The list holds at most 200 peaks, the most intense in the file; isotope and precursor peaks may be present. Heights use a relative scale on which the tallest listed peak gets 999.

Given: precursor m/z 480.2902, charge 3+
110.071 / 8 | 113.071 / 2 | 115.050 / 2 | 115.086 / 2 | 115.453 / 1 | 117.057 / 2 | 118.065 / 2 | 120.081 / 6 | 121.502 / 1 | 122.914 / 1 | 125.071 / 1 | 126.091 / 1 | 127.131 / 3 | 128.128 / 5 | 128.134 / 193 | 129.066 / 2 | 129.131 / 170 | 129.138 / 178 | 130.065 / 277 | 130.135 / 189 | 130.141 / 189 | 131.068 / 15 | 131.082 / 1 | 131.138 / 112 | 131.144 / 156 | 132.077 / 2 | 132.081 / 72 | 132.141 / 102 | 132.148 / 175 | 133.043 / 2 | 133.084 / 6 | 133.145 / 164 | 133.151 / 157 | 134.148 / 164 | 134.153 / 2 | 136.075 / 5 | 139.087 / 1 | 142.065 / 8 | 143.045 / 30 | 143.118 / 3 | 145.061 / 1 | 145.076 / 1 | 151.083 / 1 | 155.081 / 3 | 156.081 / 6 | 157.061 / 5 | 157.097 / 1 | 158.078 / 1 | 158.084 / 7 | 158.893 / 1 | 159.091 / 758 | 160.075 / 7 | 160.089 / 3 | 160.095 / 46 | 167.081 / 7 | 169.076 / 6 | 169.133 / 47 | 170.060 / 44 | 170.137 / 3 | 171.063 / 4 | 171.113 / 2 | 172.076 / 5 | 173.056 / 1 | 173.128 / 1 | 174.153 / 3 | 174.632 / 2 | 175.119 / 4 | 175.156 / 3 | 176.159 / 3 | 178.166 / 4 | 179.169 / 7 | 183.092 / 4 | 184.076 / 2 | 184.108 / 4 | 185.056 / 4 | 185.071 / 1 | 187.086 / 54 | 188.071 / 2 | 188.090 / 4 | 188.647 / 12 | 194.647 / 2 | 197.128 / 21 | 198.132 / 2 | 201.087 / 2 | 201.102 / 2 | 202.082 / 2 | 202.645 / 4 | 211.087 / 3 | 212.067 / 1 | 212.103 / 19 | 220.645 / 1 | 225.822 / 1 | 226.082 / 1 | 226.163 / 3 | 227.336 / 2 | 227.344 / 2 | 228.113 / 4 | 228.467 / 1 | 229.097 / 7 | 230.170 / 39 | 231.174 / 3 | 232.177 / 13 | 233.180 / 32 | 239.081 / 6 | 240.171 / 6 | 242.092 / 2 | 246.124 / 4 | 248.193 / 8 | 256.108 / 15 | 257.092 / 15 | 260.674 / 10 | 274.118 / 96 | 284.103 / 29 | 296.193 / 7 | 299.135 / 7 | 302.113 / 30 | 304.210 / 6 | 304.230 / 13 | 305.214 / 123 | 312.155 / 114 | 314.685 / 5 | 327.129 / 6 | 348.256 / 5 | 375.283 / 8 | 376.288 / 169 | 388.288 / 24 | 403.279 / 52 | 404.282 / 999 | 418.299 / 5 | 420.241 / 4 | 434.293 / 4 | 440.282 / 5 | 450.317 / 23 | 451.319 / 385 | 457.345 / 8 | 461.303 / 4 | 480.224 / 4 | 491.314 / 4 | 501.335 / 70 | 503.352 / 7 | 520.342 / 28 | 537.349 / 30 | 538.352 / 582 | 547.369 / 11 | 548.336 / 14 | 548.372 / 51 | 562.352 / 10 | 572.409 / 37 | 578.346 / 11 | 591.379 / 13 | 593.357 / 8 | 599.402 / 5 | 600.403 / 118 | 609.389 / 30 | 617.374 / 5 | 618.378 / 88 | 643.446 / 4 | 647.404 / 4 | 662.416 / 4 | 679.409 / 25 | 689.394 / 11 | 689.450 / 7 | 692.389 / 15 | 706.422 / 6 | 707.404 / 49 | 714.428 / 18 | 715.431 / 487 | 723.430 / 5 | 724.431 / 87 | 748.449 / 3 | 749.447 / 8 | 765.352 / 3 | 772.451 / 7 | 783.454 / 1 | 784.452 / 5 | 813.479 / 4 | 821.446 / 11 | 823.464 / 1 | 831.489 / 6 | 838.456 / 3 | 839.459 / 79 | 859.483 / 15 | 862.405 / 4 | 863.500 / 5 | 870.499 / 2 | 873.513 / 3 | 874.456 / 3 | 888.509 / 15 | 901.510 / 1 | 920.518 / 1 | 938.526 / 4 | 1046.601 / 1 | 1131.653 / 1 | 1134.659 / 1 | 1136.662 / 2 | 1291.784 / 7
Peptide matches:
1. [TMTpro]-VPVDWSK[TMTpro] | near certain, 99%
Modified residues: a TMTpro tag on the N-terminus and a TMTpro tag on K7 | Chemical formula: C55[13C]14H109N11[15N]4O17 | Calculated mass: 1437.8477 Da | Mass error: +0.7 ppm | Backbone bonds with an ion: 6 of 6 | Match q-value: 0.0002 | Order not shown by the fragments: none
Interpreted peaks: 451.319 y1; 226.163 y1(2+); 538.352 y2; 724.431 y3; 839.459 y4; 938.526 y5; 404.282 b1; 501.335 b2; 600.403 b3; 715.431 b4; 901.510 b5; 434.293 y1-NH3; 520.342 y2-H2O; 260.674 y2-H2O(2+); 706.422 y3-H2O; 707.404 y3-NH3; 821.446 y4-H2O; 920.518 y5-H2O; 376.288 a1; 572.409 a3; 873.513 a5; 169.133 int(PV-CO); 197.128 int(PV); 246.124 int(WS-CO); 256.108 int(WS-H2O); 274.118 int(WS); 302.113 int(DW); 312.155 int(PVD); 159.091 W immonium; 305.214 whole tag; 127.131 tag reporter; 128.128 tag reporter; 128.134 tag reporter; 129.131 tag reporter; 129.138 tag reporter; 130.135 tag reporter; 130.141 tag reporter; 131.138 tag reporter; 131.144 tag reporter; 132.141 tag reporter; 132.148 tag reporter; 133.145 tag reporter; 133.151 tag reporter; 134.148 tag reporter; 134.153 tag reporter; 160.095 W immonium M+1; 170.137 int(PV-CO) M+1; 198.132 int(PV) M+1

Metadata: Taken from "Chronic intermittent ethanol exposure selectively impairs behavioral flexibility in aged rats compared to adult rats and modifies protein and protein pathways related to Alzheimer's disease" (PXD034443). Organism: Rattus norvegicus. The proteins underwent trypsin digestion. The mass spectrometer used for acquisition was Q Exactive HF.